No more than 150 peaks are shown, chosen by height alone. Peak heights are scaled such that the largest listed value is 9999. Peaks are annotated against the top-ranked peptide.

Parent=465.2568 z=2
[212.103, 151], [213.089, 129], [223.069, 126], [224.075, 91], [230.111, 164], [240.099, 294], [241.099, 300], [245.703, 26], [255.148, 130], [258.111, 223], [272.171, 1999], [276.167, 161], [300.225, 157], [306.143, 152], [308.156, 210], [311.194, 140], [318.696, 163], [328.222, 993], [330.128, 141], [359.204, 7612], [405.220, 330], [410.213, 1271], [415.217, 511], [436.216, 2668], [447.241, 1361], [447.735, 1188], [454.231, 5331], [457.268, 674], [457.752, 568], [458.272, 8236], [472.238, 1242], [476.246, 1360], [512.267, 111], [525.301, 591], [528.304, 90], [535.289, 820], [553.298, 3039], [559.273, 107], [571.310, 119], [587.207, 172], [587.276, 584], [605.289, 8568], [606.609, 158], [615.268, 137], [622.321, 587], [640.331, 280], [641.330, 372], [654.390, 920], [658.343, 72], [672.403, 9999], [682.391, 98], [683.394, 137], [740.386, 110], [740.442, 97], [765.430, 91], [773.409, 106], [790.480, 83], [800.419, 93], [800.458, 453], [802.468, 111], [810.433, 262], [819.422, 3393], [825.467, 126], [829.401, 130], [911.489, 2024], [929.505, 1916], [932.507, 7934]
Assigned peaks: 672.403 [y5], 458.272 [y4], 359.204 [y3], 454.231 [b3-H2O], 553.298 [b4-H2O], 272.171 [y2], 929.505 [precursor], 472.238 [b3], 654.390 [y5-H2O], 800.458 [y6], 240.099 [b2-H2O], 640.331 [b5-H2O], 258.111 [b2], 230.111 [a2], 255.148 [y2-NH3], 571.310 [b4], 658.343 [b5]
ID: EQK[+86.0368]VSPR
Assignment confidence: 90%
Runners-up: none in contention
Mods: hydroxyisobutyrylation on K3; Chemical formula: C39H68N12O14; Precursor mass error: +1.3 ppm; Intensity explained: 51%; Cleavages seen: 5 of 6; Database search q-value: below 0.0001; Protein: Arginine--tRNA ligase, cytoplasmic (Rars1, Q9D0I9); Protein positions: 129-135; Species: Mus musculus; Observed mass: 928.499 Da; Order not shown by the fragments: P6-R7

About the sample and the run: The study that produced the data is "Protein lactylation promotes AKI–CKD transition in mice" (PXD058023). Derived from Mus musculus. Sample details: material: kidney. Digestion of the proteins employed trypsin. The instrument in this experiment was timsTOF Pro. Fragment peaks have been charge-reduced to 1+ wherever their charge could be determined.